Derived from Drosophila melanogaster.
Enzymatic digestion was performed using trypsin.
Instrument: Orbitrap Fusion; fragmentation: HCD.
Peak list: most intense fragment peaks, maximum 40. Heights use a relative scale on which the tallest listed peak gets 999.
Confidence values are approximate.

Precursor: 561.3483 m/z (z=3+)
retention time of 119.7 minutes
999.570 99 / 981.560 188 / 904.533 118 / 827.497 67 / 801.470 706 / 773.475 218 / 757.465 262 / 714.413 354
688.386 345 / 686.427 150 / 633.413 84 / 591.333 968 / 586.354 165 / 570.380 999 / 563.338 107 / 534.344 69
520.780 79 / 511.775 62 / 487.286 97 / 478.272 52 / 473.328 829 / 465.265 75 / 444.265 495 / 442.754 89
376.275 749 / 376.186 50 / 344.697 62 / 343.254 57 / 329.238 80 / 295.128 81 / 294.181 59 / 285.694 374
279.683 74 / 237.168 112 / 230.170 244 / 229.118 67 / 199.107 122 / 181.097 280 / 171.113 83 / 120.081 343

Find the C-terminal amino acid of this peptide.
K (lysine).

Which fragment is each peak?
570.380 y3, 591.333 b3, 473.328 y2, 376.275 y1, 801.470 b5, 444.265 b2, 285.694 y3^2+, 688.386 b4, 120.081 imm F, 181.097 internal-PT-H2O, 230.170 whole tag, 773.475 a5, 981.560 b7-H2O, 199.107 internal-PT, 237.168 y2^2+, 563.338 a3, 999.570 b7, 171.113 internal-PT-CO, 329.238 b1

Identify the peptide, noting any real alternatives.
* [+229.1629]-VDFPIPTIPPK[+229.1629] [confident]

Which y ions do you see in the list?
y1, y2 and y3.

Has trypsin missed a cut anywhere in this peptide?
No site was missed.